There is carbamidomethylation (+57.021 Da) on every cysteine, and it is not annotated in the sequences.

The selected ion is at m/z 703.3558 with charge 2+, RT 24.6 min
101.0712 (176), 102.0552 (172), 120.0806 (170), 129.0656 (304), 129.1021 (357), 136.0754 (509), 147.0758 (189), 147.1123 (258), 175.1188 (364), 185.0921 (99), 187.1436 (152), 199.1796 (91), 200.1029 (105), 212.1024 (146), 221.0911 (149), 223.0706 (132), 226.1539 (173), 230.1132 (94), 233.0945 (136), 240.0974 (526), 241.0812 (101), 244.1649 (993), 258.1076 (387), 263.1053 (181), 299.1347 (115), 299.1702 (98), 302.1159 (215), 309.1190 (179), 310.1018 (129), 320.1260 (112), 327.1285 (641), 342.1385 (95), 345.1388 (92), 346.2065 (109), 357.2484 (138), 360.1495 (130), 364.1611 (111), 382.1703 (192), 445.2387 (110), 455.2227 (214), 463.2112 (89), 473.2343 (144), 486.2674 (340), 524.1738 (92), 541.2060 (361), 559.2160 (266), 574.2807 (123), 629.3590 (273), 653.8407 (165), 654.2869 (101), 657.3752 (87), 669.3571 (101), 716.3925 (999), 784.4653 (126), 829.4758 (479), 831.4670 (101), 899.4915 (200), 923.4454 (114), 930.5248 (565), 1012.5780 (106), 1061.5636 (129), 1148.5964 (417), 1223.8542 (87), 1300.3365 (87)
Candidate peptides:
1. EQSMTISGGSALPK (confidence 99%)
Modifications: none; Chemical formula: C58H100N16O22S; Calculated mass: 1404.6919 Da; Precursor mass error: +3.7 ppm; Intensity explained: 54%; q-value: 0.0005; Measured neutral mass: 1404.697 Da; Order not fixed by the main ion series: E1-Q2, G8-A11
Fragment annotation:
m/z 147.1123: y1
m/z 244.1649: y2
m/z 357.2484: y3
m/z 629.3590: y7
m/z 716.3925: y8
m/z 829.4758: y9
m/z 930.5248: y10
m/z 1061.5636: y11
m/z 1148.5964: y12
m/z 258.1076: b2
m/z 345.1388: b3
m/z 129.1021: y1-H2O
m/z 226.1539: y2-H2O
m/z 240.0974: b2-H2O
m/z 241.0812: b2-NH3
m/z 327.1285: b3-H2O
m/z 559.2160: b5-H2O
m/z 102.0552: a1
m/z 230.1132: a2
m/z 233.0945: MT internal
m/z 302.1159: SMT-H2O internal
m/z 320.1260: SMT internal
m/z 101.0712: imm Q

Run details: Sample details: organism: Homo sapiens; material: ancient dental calculus; protein fraction: insoluble (GuHCl). The protein sample was treated with trypsin for digestion.